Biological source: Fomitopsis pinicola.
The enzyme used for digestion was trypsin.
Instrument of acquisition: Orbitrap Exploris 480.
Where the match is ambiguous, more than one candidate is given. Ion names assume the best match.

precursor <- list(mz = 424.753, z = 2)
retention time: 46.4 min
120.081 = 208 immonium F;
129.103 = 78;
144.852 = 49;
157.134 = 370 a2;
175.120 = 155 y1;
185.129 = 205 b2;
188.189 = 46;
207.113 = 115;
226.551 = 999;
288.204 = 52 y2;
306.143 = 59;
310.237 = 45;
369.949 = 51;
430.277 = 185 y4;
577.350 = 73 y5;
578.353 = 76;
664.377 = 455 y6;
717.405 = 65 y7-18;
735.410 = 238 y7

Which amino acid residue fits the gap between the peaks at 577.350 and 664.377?
The gap equals 87.027 and corresponds to serine (S), which has a residue mass of 87.032.

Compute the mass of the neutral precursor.
847.491 Da, the result of (m/z minus 1.00728) times 2.

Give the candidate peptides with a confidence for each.
LASFAALR
Estimated probability: 99%
Alternatives: none in contention

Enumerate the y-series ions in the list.
y1, y2, y4, y5, y6 and y7.

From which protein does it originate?
Acetoacetate-CoA ligase (DAEQUDRAFT_755635, A0A165SD11, Daedalea quercina), residues 389 to 396; the same sequence is also encoded elsewhere (other genes: 1).